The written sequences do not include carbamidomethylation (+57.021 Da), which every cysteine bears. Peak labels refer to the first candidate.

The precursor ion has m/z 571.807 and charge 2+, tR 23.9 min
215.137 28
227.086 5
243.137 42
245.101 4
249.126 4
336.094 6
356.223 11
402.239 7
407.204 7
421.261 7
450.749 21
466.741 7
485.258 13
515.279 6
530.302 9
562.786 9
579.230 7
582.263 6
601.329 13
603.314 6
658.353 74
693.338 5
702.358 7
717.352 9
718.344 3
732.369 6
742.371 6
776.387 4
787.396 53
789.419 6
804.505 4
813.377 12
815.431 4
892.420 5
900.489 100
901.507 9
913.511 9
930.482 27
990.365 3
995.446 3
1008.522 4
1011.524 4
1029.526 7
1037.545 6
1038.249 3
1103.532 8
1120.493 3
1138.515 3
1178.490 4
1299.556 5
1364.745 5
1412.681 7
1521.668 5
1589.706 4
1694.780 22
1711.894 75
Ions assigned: a2 (215.14); b2 (243.14); b3 (356.22); y3 (402.24); y8(2+) (450.75); b4 (485.26); y9(2+) (515.28); y4 (530.30); prec-H2O(2+) (562.79); y5 (601.33); y6 (658.35); y7 (787.40); y8 (900.49); y8 M+1 (901.51); y9-H2O (1011.52); y9 (1029.53)
Peptide candidates:
  LELEGAQNLR (0.99)
Modified residues: none
Molecular formula: C48H83N15O17
Intensity explained: 55%
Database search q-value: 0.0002
Observed mass: 1141.599 Da
Stretches of unproven order: N8-R10

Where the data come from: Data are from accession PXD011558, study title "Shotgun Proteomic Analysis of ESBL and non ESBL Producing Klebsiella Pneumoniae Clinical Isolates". The biological source of the sample is Klebsiella pneumoniae subsp. pneumoniae KP5-1. Proteins reduced with DTT, alkylated with iodoacetamide and digested overnight with trypsin at 37°C; analysed by shotgun LC-MS/MS on a TripleTOF 5600. Protease used: trypsin. MS instrument: TripleTOF 5600.